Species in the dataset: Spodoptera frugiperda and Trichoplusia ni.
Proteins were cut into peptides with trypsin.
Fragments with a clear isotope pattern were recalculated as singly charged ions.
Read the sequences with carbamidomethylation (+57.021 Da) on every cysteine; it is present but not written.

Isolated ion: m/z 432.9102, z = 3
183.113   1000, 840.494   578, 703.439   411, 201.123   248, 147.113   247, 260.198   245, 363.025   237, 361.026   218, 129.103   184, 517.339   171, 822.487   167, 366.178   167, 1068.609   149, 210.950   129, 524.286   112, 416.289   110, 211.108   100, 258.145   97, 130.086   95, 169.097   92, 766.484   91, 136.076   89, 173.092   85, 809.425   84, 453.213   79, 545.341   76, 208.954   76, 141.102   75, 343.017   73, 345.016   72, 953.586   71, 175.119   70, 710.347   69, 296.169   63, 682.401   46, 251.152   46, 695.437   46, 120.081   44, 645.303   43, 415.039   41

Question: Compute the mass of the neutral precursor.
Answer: 1295.709 Da, i.e. (m/z − 1.00728) × 3.

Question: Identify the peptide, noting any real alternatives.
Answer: EVDIHSVTGVLK - 0.99

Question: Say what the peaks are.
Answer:
129.103 y(1)-H2O
130.086 y(1)-NH3
147.113 y(1)
201.123 a(2)
211.108 b(2)-H2O
251.152 int IH
258.145 int VTG
260.198 y(2)
366.178 int DIH
416.289 y(4)
453.213 int DIHS
517.339 y(5)
703.439 y(7)
822.487 y(8)-H2O
840.494 y(8)
953.586 y(9)
1068.609 y(10)